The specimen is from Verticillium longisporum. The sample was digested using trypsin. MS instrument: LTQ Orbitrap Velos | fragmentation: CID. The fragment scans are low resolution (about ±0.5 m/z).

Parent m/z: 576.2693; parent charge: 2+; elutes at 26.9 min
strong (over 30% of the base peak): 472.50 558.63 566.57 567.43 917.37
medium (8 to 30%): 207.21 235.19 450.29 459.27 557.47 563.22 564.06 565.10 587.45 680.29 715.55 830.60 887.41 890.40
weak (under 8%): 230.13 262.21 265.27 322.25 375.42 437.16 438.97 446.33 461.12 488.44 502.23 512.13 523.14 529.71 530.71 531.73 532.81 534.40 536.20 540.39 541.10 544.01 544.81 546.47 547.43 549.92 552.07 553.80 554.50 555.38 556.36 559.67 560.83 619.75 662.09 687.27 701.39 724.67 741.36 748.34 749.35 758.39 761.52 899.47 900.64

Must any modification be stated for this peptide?
None to report.

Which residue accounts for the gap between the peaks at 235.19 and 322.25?
Peak-to-peak difference 87.06; matches serine (S), residue mass 87.03.

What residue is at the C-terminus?
R (arginine).

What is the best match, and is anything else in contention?
SFSDQDPISR [almost certain, 99%]

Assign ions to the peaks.
567.43 [parent-H2O^2]; 917.37 [y8]; 472.50 [y4]; 459.27 [y8^2]; 207.21 [a2]; 715.55 [y6]; 680.29 [b6]; 450.29 [y8-H2O^2]; 830.60 [y7]; 587.45 [y5]; 235.19 [b2]; 565.10 [b5]; 890.40 [b8]; 262.21 [y2]; 437.16 [b4]; 547.43 [b5-H2O]; 322.25 [b3]; 375.42 [y3]; 899.47 [y8-H2O]

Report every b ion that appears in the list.
b2, b3, b4, b5, b6 and b8.